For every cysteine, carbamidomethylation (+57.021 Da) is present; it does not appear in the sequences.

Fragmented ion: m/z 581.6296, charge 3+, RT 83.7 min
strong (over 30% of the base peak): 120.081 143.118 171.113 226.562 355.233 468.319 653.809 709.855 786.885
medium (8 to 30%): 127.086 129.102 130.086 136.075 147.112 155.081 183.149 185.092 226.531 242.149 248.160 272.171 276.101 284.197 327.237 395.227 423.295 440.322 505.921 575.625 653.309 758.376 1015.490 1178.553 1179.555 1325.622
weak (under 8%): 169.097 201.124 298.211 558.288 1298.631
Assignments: 147.11 (y1) | 248.16 (y2) | 395.23 (y3) | 558.29 (y4) | 653.31 (y10++) | 709.86 (y11++) | 758.38 (y12++) | 505.92 (y12+++) | 786.89 (y13++) | 171.11 (b2) | 129.10 (y1-H2O) | 130.09 (y1-NH3) | 143.12 (a2) | 575.63 (parent-H2O+++) | 127.09 (GP-CO internal) | 155.08 (GP internal) | 120.08 (imm(F)) | 136.08 (imm(Y)) | 653.81 (y10++ M+1)
Candidate: GLGPLGERFEEYFTK
Estimated probability: 0.99
Not ruled out: n/a
Calculated monoisotopic mass: 1741.8675 Da | Error: -0.3 ppm | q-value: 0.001 | From protein: Acetamidase (CBS1_08860, A0ABX5QTK5) | Residues: 98-112 | Protein's organism: Fervidobacterium changbaicum | Precursor neutral mass: 1741.867 Da | Order not fixed by the main ion series: G1-L2, G6-E11

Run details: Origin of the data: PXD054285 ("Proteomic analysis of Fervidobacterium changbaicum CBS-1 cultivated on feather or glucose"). Origin (species): Fervidobacterium changbaicum. Sample conditions: strain: CBS-1; genome: CP026721. Protein cleavage by trypsin. The data come from Orbitrap Exploris 480.